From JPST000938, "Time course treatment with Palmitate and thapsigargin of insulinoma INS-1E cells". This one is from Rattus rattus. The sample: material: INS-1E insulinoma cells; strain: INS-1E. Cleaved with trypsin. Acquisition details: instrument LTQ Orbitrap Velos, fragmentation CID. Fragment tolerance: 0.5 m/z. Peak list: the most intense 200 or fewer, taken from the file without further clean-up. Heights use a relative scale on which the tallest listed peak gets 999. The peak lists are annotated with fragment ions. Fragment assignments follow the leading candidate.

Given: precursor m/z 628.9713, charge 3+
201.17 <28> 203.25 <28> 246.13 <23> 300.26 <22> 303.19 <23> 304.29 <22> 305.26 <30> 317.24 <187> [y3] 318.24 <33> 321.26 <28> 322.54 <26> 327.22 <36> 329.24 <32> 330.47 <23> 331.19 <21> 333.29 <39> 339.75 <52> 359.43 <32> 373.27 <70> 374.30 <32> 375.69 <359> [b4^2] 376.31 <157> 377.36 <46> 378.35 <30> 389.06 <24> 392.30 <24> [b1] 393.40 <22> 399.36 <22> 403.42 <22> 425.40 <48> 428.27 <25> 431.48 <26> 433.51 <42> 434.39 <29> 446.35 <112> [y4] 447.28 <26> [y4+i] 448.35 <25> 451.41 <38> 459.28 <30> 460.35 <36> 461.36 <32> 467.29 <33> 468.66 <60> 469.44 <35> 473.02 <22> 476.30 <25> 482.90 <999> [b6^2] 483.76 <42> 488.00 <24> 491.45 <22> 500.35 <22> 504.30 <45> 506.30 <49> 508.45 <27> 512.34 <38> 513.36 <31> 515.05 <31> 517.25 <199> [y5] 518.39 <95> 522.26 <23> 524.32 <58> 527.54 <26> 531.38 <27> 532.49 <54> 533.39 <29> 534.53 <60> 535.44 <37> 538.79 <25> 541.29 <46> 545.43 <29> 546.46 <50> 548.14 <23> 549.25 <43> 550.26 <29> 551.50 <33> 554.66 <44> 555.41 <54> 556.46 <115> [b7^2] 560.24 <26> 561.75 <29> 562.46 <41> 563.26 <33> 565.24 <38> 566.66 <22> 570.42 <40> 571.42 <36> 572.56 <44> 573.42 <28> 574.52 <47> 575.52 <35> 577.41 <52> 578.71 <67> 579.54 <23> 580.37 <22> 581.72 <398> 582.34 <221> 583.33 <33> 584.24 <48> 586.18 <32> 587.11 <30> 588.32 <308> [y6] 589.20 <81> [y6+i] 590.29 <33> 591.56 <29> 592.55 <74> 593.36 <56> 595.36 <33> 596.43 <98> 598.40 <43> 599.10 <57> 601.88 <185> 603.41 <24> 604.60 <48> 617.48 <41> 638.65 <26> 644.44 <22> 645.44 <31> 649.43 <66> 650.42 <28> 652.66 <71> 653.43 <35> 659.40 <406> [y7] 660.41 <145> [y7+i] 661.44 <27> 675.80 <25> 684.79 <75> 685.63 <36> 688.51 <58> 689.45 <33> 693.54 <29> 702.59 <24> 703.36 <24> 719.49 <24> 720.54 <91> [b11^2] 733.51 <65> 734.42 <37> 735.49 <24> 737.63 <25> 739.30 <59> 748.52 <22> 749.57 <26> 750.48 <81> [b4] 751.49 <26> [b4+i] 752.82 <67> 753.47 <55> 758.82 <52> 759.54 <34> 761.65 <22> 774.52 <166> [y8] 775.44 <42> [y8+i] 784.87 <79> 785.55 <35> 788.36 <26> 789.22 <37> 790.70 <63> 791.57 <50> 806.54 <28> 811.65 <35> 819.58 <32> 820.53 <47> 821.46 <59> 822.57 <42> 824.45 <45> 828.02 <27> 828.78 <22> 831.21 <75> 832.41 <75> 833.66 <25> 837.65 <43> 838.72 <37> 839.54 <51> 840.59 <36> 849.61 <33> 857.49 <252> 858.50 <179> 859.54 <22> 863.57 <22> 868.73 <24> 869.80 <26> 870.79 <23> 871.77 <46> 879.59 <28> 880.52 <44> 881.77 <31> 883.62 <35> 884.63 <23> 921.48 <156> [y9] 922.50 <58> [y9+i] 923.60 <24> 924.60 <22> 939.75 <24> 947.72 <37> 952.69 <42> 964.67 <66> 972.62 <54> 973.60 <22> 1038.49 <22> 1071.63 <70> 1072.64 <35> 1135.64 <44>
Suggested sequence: [iTRAQ8plex]-SRSDVDM[Oxidation]DAAAEAAR
Conf.: almost certain
Bonds covered: 9 of 14
Stretches of unproven order: R2-D4, V5-D6, A13-R15